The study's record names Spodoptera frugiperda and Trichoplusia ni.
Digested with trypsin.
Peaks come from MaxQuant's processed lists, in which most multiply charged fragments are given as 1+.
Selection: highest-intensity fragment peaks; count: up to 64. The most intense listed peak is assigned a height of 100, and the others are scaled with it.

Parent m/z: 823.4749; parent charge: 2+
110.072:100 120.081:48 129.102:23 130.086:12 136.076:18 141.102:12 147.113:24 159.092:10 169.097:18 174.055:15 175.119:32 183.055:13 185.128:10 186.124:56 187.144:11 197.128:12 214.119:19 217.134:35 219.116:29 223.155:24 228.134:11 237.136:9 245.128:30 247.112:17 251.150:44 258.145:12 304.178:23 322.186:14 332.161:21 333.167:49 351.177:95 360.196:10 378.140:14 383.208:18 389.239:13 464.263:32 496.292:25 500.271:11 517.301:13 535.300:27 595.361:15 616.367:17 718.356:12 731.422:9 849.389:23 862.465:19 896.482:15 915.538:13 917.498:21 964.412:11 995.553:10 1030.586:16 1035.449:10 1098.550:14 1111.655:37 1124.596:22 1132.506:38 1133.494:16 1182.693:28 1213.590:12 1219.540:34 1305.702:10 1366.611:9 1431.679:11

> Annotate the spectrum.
[(147.113, "y1 +K"), (389.239, "y3 +LE"), (517.301, "y4 +Q"), (616.367, "y5 +V"), (915.538, "y7 +WL"), (1111.655, "y9 +PV"), (1182.693, "y10 +A"), (214.119, "b2 +NV"), (351.177, "b3 +H"), (464.263, "b4 +L"), (535.300, "b5 +A"), (731.422, "b7 +PV"), (917.498, "b8 +W"), (1030.586, "b9 +L"), (129.102, "y1-H2O"), (130.086, "y1-NH3"), (258.145, "y2-H2O"), (500.271, "y4-NH3"), (333.167, "b3-H2O"), (186.124, "a2"), (141.102, "int. AP-CO"), (169.097, "int. AP"), (185.128, "int. LA"), (197.128, "int. PV"), (223.155, "int. HL-CO"), (228.134, "int. VQ"), (237.136, "int. VH"), (251.150, "int. HL"), (322.186, "int. HLA"), (383.208, "int. PVW"), (496.292, "int. PVWL"), (595.361, "int. PVWLV"), (110.072, "imm(H)"), (159.092, "imm(W)")]

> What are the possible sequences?
NVHLAPVWLVQLEK [very strong, 99%]

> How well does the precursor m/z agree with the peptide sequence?
Since the calculated m/z is 823.4749, the error works out to +0.1 ppm.

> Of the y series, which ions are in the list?
y1, y3, y4, y5, y7, y9 and y10.

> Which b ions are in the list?
b2, b3, b4, b5, b7, b8 and b9.